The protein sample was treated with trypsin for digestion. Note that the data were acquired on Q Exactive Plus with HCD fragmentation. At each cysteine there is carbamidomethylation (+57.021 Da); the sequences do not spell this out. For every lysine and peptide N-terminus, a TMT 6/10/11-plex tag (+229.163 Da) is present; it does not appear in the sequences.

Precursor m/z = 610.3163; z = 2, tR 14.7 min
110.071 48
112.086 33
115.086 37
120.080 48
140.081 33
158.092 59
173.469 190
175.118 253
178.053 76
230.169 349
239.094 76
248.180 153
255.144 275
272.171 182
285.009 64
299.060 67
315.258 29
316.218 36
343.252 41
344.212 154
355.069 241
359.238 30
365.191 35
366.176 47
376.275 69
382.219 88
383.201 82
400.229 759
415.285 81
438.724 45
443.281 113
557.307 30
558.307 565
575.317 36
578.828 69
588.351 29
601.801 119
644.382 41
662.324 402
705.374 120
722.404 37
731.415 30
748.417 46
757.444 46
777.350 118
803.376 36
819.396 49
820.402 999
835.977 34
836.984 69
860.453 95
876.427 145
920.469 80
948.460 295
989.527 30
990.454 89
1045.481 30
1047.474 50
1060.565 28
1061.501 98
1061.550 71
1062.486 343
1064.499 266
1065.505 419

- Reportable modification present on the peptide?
  No.

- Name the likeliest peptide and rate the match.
  #1 NVDFDQPR (prob. 0.99)

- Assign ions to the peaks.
  112.086 = immonium R-NH3, 120.080 = immonium F, 158.092 = y1-NH3, 175.118 = y1, 230.169 = cleaved tag, 255.144 = y2-NH3, 272.171 = y2, 316.218 = a1, 344.212 = b1, 382.219 = y3-H2O, 383.201 = y3-NH3, 400.229 = y3, 415.285 = a2, 443.281 = b2, 558.307 = b3, 601.801 = precursor-NH3++, 662.324 = y5, 705.374 = b4, 777.350 = y6, 803.376 = b5-NH3, 820.402 = b5, 876.427 = y7, 920.469 = a6, 948.460 = b6

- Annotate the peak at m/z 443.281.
  At m/z 443.281: b2, corresponding to the first 2 residues (NV), charge 1+.

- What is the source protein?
  mitogen-activated protein kinase (CTHT_0016570, G0S2A7, Chaetomium thermophilum), residues 731 to 738.

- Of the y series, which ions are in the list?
  y1, y2, y3, y5, y6 and y7.

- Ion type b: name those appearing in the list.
  b1, b2, b3, b4, b5 and b6.